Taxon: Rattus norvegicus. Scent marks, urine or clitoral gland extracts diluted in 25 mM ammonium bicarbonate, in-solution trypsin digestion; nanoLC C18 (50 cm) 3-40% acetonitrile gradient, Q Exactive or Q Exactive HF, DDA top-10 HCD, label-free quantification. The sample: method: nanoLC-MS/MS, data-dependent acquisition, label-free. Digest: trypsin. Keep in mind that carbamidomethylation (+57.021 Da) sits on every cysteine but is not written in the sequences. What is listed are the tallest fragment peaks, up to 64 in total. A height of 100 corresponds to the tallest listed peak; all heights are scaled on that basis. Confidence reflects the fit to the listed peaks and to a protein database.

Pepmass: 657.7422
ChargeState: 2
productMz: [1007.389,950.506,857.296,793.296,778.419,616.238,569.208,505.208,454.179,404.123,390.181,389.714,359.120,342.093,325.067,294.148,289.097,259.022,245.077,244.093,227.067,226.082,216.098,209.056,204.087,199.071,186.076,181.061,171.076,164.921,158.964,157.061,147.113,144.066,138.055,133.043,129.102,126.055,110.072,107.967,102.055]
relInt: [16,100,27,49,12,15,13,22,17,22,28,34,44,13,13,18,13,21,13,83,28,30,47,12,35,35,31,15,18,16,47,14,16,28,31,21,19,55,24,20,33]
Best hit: NEDVCQDCM[Oxidation]K (0.99)
Mods: oxidation on M9
Chemical formula: C48H79N15O22S3
Error: +0.9 ppm
Explained intensity: 48%
Cleavages seen: 7 of 9
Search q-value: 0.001
Cleavage: one end was not made by the enzyme
Residues whose order the peaks leave open: N1-E2, C5-Q6
Annotation: y1 at 147.113, y2 at 294.148, y3 at 454.179, y4 at 569.208, y6 at 857.296, b2 at 244.093, b3 at 359.120, y1-18 at 129.102, y3-64 at 390.181, y4-64 at 505.208, y6-64 at 793.296, y8-64 at 1007.389, b2-18 at 226.082, b2-17 at 227.067, b3-17 at 342.093, a2 at 216.098, int. CQD at 404.123, immonium E at 102.055, immonium C(cam) at 133.043